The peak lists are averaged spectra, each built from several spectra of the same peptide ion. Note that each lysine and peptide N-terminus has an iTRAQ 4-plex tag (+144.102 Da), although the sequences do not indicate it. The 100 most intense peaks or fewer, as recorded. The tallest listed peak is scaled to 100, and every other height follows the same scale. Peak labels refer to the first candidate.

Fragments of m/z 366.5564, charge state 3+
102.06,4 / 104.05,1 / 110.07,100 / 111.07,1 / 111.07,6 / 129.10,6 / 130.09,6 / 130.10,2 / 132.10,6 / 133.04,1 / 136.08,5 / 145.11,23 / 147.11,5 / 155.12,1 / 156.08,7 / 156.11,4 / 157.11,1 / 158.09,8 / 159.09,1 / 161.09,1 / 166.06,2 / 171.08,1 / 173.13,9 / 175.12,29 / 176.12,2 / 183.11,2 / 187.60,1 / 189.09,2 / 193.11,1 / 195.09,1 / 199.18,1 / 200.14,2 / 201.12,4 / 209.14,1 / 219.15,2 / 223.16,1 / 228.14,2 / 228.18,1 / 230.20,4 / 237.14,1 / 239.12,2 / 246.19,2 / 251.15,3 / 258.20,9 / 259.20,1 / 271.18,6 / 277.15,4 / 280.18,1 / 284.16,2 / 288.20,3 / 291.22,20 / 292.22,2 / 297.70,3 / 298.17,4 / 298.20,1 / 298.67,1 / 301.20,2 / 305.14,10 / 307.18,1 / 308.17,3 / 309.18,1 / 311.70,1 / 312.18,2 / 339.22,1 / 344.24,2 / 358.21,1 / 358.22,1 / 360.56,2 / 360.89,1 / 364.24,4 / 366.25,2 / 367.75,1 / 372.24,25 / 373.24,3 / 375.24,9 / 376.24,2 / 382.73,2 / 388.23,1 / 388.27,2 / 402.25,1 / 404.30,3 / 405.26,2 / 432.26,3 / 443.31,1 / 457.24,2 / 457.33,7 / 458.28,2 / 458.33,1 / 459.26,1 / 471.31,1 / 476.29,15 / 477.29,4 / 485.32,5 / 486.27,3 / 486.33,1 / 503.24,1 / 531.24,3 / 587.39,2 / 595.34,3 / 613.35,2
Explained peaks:
mz,ion
175.12,y1 +R
288.20,y2 +I
375.24,y3 +S
476.29,y4 +T
613.35,y5 +H
307.18,y5²⁺
258.20,b1 +I
372.24,b2 +N
485.32,b3 +I
311.70,b4²⁺ +H
157.11,y1-H2O
158.09,y1-NH3
271.18,y2-NH3
358.21,y3-NH3
458.28,y4-H2O
459.26,y4-NH3
595.34,y5-H2O
298.17,y5-H2O²⁺
230.20,a1
344.24,a2
457.33,a3
360.56,precursor-H2O³⁺
161.09,internal TS-CO
171.08,internal TS-H2O
173.13,internal SI-CO
183.11,internal SI-H2O
189.09,internal TS
200.14,internal NI-CO
201.12,internal SI
223.16,internal IH-CO
228.14,internal NI
239.12,internal HT
251.15,internal IH
110.07,imm H
145.11,cleaved tag
111.07,imm H+i
176.12,y1+i
259.20,b1+i
298.67,y5-H2O²⁺+i
360.89,precursor-H2O³⁺+i
373.24,b2+i
376.24,y3+i
458.33,a3+i
477.29,y4+i
486.33,b3+i
Proposed peptides:
* INIHTSIR	99%
Modifications: only the fixed ones
Chemical formula: C45[13C]3H84N15[15N]O13
Theoretical neutral mass: 1096.6475 Da
Matched intensity: 68%

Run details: Organism of origin: Plasmodium falciparum. Fragmentation | HCD.